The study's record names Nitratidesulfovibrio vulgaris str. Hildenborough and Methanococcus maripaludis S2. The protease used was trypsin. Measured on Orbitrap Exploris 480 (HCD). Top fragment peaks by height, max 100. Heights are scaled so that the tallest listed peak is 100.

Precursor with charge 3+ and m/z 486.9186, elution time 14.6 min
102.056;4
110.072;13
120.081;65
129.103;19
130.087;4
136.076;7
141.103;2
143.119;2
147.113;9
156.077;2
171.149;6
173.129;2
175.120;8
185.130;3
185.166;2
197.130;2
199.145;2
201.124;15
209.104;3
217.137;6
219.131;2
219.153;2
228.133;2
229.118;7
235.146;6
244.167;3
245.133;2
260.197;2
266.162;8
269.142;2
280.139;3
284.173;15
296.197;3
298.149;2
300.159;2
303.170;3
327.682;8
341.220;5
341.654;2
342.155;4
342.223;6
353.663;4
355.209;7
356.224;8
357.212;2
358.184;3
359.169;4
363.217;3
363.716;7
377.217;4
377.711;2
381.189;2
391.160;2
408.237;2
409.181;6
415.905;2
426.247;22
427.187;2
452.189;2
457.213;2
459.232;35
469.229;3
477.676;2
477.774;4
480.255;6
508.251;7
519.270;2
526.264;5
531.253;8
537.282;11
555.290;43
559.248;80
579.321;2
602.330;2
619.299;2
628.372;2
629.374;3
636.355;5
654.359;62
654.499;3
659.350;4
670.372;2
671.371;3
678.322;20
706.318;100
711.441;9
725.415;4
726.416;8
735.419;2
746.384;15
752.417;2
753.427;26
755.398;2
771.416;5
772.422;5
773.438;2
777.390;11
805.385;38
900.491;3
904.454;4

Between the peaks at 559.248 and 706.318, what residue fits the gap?
Difference 147.070, in line with phenylalanine (F) (residue mass 147.068).

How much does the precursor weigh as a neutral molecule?
First m/z − 1.00728, then × 3: 1457.734 Da.

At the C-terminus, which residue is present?
It is lysine (K).

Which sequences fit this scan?
- RSDEAFVVEAAHK, very strong, 99%

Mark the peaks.
m/z 102.056: imm. E
m/z 110.072: imm. H
m/z 120.081: imm. F
m/z 129.103: y1-H2O
m/z 130.087: y1-NH3
m/z 147.113: y1
m/z 171.149: int VV-CO
m/z 199.145: int VV
m/z 201.124: int VE-CO
m/z 209.104: int AH
m/z 229.118: int VE
m/z 266.162: y2-H2O
m/z 269.142: y5-H2O++
m/z 280.139: int AAH
m/z 284.173: y2
m/z 300.159: int VEA
m/z 327.682: y6++
m/z 353.663: b6++
m/z 355.209: y3
m/z 359.169: b3
m/z 377.217: y7++
m/z 408.237: y4-H2O
m/z 409.181: int EAAH
m/z 426.247: y4
m/z 508.251: b9-H2O++
m/z 531.253: a5
m/z 537.282: y5-H2O
m/z 555.290: y5
m/z 559.248: b5
m/z 654.359: y6
m/z 678.322: a6
m/z 706.318: b6
m/z 735.419: y7-H2O
m/z 753.427: y7
m/z 777.390: a7
m/z 805.385: b7
m/z 900.491: y8
m/z 904.454: b8

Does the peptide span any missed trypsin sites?
The enzyme failed to cut after R1, giving a count of 1.

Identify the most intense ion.
The peak at m/z 706.318 is b6: the first 6 residues (RSDEAF), charge 1+.

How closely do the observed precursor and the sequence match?
The error is +5.3 ppm relative to the theoretical m/z of 486.9160.